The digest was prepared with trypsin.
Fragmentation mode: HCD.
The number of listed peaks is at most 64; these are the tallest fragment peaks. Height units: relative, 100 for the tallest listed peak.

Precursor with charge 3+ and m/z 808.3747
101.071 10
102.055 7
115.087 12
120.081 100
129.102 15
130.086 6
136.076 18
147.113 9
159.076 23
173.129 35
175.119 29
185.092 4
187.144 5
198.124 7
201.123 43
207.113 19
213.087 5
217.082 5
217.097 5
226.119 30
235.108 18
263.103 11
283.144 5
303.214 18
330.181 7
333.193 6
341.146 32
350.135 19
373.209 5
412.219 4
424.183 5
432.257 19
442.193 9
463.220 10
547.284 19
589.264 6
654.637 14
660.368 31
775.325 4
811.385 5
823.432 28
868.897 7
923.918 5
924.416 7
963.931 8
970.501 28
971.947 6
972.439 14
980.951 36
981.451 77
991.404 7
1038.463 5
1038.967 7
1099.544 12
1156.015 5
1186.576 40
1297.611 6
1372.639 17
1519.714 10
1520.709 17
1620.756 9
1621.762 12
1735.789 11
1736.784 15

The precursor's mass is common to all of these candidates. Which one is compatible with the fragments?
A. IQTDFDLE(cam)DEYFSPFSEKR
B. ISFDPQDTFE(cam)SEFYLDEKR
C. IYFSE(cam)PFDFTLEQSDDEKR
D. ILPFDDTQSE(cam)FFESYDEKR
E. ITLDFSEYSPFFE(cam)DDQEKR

Candidate B, ISFDPQDTFE(cam)SEFYLDEKR.

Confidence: good, 90%
Peak identities:
* 101.071 = imm. Q
* 102.055 = imm. E
* 120.081 = imm. F
* 136.076 = imm. Y
* 173.129 = a2
* 175.119 = y1
* 185.092 = internal DP-28
* 198.124 = internal PQ-28
* 201.123 = b2
* 207.113 = internal SF-28
* 213.087 = internal DP
* 217.082 = internal DT
* 217.097 = internal SF-18
* 226.119 = internal PQ
* 235.108 = internal SF
* 263.103 = internal FD
* 303.214 = y2
* 330.181 = b3-18
* 341.146 = internal DPQ
* 350.135 = internal SFD
* 412.219 = y6^2+
* 432.257 = y3
* 442.193 = internal PQDT
* 463.220 = b4
* 547.284 = y4
* 589.264 = internal PQDTF
* 660.368 = y5
* 775.325 = internal PQDTFE(cam)
* 823.432 = y6
* 923.918 = y14-17^2+
* 924.416 = y14-17^2+ isotope
* 970.501 = y7
* 971.947 = y15-18^2+
* 972.439 = y15-17^2+
* 980.951 = y15^2+
* 981.451 = y15^2+ isotope
* 1038.463 = y16^2+
* 1038.967 = y16^2+ isotope
* 1099.544 = y8
* 1186.576 = y9
* 1372.639 = y10
* 1519.714 = y11
* 1520.709 = y11 isotope
* 1620.756 = y12
* 1621.762 = y12 isotope
* 1735.789 = y13
* 1736.784 = y13 isotope